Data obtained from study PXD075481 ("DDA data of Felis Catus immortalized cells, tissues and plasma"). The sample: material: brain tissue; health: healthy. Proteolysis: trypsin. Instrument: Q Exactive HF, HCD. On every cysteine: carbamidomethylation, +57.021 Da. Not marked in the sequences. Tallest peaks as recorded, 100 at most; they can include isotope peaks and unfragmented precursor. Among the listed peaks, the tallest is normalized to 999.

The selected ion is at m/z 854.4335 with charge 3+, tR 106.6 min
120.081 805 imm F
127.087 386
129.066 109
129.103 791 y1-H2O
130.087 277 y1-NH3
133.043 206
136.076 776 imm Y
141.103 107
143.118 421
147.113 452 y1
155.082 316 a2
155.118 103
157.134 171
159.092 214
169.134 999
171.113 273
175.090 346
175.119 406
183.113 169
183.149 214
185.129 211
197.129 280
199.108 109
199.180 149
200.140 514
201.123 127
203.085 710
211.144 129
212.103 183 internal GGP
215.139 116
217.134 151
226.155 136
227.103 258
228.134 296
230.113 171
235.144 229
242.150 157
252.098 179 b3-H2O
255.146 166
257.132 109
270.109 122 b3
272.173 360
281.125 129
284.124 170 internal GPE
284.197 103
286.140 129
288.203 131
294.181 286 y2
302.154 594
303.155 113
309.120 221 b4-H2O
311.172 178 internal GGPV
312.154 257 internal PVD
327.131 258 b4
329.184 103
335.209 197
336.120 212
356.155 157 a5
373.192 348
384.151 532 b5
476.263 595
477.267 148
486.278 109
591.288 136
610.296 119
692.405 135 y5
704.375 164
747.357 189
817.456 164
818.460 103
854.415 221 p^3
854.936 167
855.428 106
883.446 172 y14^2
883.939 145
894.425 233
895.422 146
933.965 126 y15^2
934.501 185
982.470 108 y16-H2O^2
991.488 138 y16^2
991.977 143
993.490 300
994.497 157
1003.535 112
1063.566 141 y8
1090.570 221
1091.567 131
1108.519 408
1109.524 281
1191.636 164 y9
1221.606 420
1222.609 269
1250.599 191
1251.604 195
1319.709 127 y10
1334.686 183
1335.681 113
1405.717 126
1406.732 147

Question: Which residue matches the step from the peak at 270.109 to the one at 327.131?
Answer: Gap of 57.022 observed, consistent with residue mass 57.021 for glycine (G).

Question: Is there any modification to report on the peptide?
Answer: Reportable modification: yes; cyclisation to pyroglutamate on the N-terminus.

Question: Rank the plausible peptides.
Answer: (-17.03)-QASGGPVDTGPEYQQELERELFK 0.90
Apparently also in the isolation window: NLTQCSWLLDGFPR (2+), giving y1 175.119, b2 228.134, y2 272.173, b3 329.184, y4 476.263, y5 591.288, y6 704.375, y7 817.456, y8 1003.535, y9 1090.570, y10 1250.599